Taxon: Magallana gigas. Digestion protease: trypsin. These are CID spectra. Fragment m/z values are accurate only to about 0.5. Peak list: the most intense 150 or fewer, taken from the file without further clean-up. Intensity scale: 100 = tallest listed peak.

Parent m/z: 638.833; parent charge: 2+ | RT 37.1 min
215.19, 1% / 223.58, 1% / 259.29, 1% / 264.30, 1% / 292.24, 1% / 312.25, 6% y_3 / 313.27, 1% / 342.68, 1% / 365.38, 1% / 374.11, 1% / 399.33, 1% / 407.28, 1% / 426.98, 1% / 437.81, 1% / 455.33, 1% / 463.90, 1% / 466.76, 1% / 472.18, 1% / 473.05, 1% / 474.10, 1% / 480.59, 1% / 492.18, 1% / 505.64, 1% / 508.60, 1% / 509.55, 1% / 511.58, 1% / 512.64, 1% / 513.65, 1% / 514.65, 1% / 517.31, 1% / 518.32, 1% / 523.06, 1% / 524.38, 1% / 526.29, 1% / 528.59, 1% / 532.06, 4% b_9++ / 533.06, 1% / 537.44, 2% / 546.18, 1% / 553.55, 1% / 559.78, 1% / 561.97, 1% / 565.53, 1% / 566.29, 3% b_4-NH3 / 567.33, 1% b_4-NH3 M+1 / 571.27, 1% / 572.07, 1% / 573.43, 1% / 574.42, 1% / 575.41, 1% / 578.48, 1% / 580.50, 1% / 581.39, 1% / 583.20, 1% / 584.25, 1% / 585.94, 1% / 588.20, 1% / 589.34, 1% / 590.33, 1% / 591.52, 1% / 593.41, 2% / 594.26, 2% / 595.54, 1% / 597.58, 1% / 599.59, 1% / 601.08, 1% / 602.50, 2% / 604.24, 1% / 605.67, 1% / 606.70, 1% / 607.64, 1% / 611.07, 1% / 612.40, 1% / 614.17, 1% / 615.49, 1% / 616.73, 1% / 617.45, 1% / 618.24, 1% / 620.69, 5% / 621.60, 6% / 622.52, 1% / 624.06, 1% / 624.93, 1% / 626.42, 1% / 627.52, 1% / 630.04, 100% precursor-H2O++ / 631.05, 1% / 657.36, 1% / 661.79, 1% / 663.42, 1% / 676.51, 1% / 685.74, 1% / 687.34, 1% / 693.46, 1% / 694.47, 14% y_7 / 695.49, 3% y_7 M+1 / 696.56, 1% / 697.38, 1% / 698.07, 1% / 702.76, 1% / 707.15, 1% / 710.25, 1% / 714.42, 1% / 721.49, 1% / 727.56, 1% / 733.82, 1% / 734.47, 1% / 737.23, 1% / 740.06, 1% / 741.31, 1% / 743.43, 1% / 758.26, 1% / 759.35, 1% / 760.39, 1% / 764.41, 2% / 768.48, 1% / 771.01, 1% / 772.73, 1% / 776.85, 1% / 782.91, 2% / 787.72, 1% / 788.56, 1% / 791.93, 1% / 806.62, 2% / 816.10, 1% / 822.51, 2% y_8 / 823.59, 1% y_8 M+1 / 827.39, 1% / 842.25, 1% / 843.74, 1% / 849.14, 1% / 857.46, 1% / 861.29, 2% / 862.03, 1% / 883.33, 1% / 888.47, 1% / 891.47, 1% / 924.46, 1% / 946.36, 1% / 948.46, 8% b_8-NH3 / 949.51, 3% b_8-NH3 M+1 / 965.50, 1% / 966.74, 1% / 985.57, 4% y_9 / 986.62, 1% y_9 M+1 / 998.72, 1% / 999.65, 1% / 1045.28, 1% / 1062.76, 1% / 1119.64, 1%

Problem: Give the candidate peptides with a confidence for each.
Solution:
1. QYYKPPTSPPV - 99%

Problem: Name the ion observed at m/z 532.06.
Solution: The peak at m/z 532.06 is b_9++: the first 9 residues (QYYKPPTSP), charge 2+.

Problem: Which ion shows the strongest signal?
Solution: That's precursor-H2O++ at m/z 630.04, in other words the whole peptide after loss of water.